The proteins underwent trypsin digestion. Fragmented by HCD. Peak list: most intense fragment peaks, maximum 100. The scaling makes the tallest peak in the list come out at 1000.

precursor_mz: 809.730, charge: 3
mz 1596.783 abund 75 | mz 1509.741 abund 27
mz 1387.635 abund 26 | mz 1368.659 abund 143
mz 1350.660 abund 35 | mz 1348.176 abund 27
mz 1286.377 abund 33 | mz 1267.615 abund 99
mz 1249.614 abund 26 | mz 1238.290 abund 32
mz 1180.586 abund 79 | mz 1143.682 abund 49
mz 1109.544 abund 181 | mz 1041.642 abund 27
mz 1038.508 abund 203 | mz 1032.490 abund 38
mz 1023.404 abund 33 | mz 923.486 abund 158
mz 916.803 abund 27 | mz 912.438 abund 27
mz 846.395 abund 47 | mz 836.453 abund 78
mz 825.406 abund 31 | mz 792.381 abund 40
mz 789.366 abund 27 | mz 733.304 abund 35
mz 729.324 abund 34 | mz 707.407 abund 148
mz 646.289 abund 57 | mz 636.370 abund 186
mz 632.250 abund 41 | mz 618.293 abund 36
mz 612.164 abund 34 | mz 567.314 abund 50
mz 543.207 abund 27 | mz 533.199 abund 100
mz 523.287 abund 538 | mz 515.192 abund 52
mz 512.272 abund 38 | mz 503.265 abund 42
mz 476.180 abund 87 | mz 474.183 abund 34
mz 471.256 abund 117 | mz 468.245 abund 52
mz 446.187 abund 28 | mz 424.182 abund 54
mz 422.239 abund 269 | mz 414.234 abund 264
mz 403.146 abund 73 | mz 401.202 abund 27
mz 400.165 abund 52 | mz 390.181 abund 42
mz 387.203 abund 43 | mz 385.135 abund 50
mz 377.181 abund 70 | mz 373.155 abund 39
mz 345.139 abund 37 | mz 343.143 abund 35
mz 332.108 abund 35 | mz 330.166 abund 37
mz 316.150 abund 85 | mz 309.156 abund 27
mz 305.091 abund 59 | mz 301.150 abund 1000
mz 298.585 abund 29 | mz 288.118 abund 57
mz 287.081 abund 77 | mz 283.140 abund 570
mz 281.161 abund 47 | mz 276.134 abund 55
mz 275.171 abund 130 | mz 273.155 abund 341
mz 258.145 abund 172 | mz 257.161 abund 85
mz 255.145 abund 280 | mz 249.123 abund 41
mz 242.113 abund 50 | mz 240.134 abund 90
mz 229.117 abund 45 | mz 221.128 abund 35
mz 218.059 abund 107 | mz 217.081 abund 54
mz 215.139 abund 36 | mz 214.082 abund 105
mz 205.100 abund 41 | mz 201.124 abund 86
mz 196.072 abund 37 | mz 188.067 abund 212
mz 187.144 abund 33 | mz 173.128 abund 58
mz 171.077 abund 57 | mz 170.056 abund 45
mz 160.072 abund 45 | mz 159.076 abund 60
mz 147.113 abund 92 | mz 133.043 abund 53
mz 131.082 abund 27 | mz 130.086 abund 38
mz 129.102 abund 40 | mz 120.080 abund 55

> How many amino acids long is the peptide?
A total of 23 residues.

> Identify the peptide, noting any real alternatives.
1. (carb)-GSLLGC(cam)SIDITSAADSEAITFQK	very strong

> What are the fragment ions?
120.080 = immonium F | 129.102 = y1-H2O | 130.086 = y1-NH3 | 131.082 = int. SA-CO | 133.043 = immonium C(cam) | 147.113 = y1 | 159.076 = int. SA | 160.072 = a2 | 170.056 = b2-H2O | 173.128 = int. SL-CO | 187.144 = int. IT-CO | 188.067 = b2 | 201.124 = int. SL | 215.139 = int. IT | 217.081 = int. SE | 218.059 = int. GC(cam) | 221.128 = int. TF-CO | 229.117 = int. ID | 249.123 = int. TF | 257.161 = y2-H2O | 258.145 = y2-NH3 | 273.155 = a3 | 275.171 = y2 | 276.134 = int. FQ | 283.140 = b3-H2O | 287.081 = int. GC(cam)S-H2O | 288.118 = int. SEA | 301.150 = b3 | 305.091 = int. GC(cam)S | 316.150 = int. SID | 330.166 = int. DIT | 332.108 = int. DSE | 345.139 = int. SAAD | 377.181 = int. TFQ | 401.202 = int. SEAI | 403.146 = int. ADSE | 414.234 = b4 | 422.239 = y3 | 471.256 = b5 | 476.180 = int. C(cam)SID | 523.287 = y4 | 636.370 = y5 | 707.407 = y6 | 836.453 = y7 | 923.486 = y8 | 1038.508 = y9 | 1109.544 = y10 | 1180.586 = y11 | 1249.614 = y12-H2O | 1267.615 = y12 | 1350.660 = y13-H2O | 1368.659 = y13 | 1596.783 = y15

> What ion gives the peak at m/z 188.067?
m/z 188.067 represents b2, namely the first 2 residues (GS), charge 1+.

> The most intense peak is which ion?
m/z 301.150 is identified as b3, representing the first 3 residues (GSL), charge 1+.

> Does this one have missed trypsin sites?
No missed sites.